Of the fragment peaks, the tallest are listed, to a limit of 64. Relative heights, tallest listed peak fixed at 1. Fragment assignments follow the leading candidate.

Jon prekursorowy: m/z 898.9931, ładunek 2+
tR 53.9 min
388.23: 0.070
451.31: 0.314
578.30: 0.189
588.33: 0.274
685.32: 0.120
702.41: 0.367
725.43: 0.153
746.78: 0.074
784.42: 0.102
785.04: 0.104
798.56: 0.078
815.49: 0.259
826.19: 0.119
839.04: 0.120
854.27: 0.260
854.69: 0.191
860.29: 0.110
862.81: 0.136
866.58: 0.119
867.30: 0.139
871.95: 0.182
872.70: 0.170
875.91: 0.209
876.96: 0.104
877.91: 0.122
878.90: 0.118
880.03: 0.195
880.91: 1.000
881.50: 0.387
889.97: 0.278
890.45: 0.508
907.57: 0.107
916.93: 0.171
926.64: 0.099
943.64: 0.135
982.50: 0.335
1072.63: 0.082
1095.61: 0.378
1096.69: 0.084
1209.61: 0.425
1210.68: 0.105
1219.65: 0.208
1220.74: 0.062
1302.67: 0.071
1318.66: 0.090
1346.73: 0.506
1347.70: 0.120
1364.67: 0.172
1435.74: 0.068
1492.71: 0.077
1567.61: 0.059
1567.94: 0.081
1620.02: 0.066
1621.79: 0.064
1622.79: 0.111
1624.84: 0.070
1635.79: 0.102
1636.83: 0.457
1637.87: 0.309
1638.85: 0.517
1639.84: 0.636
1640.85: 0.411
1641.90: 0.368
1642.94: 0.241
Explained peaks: prec-H2O++ at 890.45; b9+ at 1346.73; b8+ at 1209.61; b7+ at 1095.61; y3+ at 702.41; b6+ at 982.50; y1+ at 451.31; y2+ at 588.33; b5+ at 854.27; y4+ at 815.49; y7+ at 1219.65; b3+ at 578.30; b4+ at 725.43; y5+ at 943.64; y3-NH3+ at 685.32; b9+ isotope at 1347.70; b8+ isotope at 1210.68; a9+ at 1318.66; b7+ isotope at 1096.69; y6+ at 1072.63; y4-NH3+ at 798.56; y9+ at 1435.74; y7+ isotope at 1220.74
Putative peptide: [TMTpro]-GSEFEQINHK[TMTpro] (confidence 99%)
Modifications: a TMTpro tag on the N-terminus and a TMTpro tag on K10
Calculated monoisotopic mass: 1795.9714 Da
Intensity explained: 38%
Backbone bonds with an ion: 8 of 9
Measured neutral mass: 1795.972 Da
Order not fixed by the main ion series: S2-E3

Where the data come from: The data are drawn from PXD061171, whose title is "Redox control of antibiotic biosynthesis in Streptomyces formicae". The sample was prepared from Streptomyces formicae. Recorded for this sample: material: whole-cell biomass; medium: SFM agar; time: 5 days growth. Peptides were produced with trypsin as the protease. The mass spectrometer used was Orbitrap Eclipse, with CID as the fragmentation method. Expect fragment mass errors of up to 0.5 m/z.